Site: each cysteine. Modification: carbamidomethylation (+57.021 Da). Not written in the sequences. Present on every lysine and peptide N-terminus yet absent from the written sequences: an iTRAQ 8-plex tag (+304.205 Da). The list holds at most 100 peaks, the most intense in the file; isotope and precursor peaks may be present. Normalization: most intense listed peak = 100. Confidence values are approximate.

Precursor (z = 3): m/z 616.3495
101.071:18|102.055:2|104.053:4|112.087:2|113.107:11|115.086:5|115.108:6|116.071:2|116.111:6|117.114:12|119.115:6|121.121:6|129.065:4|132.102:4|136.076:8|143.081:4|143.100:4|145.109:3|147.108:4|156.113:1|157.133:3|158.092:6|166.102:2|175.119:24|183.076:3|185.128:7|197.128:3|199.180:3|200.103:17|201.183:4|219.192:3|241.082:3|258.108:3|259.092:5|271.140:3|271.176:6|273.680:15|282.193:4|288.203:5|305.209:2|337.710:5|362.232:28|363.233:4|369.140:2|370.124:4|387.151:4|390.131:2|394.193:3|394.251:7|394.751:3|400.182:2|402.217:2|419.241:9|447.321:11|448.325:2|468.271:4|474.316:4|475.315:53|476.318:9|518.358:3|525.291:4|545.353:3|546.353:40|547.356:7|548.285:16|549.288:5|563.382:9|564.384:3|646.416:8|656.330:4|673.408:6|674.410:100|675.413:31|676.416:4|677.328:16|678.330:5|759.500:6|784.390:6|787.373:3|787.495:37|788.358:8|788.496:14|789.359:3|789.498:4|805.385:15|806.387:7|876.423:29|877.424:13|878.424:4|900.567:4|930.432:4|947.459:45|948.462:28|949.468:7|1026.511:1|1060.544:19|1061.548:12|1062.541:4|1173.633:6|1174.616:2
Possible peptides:
1. GIAQIIAAQEEMLR: 99%
Mods: only the fixed ones
Mass error: -1.2 ppm
Explained intensity: 85%
Bond coverage: 13 of 13
Measured neutral mass: 1846.027 Da
Order not fixed by the main ion series: none
Matched peaks:
* 175.119 = y1
* 288.203 = y2
* 419.241 = y3
* 548.285 = y4
* 677.328 = y5
* 805.385 = y6
* 876.423 = y7
* 947.459 = y8
* 1060.544 = y9
* 1173.633 = y10
* 362.232 = b1
* 475.315 = b2
* 546.353 = b3
* 674.410 = b4
* 787.495 = b5
* 158.092 = y1-NH3
* 271.176 = y2-NH3
* 402.217 = y3-NH3
* 787.373 = y6-H2O
* 788.358 = y6-NH3
* 394.193 = y6-H2O^2
* 930.432 = y8-NH3
* 447.321 = a2
* 518.358 = a3
* 646.416 = a4
* 759.500 = a5
* 115.086 = int(AA-CO)
* 143.081 = int(AA)
* 157.133 = int(IA-CO)
* 185.128 = int(IA)
* 200.103 = int(AQ)
* 241.082 = int(EE-H2O)
* 258.108 = int(QE)
* 259.092 = int(EE)
* 271.140 = int(AAQ)
* 369.140 = int(QEE-H2O)
* 387.151 = int(QEE)
* 390.131 = int(EEM)
* 400.182 = int(AAQE)
* 101.071 = immonium Q
* 102.055 = immonium E
* 104.053 = immonium M
* 112.087 = immonium R-NH3
* 305.209 = intact tag
* 113.107 = tag reporter
* 115.108 = tag reporter
* 116.111 = tag reporter
* 117.114 = tag reporter
* 119.115 = tag reporter
* 121.121 = tag reporter
* 363.233 = b1 13C
* 448.325 = a2 13C
* 476.318 = b2 13C
* 547.356 = b3 13C
* 549.288 = y4 13C
* 675.413 = b4 13C
* 676.416 = b4 13C2
* 678.330 = y5 13C
* 788.496 = b5 13C
* 789.359 = y6-NH3 13C
* 789.498 = b5 13C2
* 806.387 = y6 13C
* 877.424 = y7 13C
* 878.424 = y7 13C2
* 948.462 = y8 13C
* 949.468 = y8 13C2
* 1061.548 = y9 13C

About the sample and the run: The digestion used trypsin. Spectrometer: Q Exactive.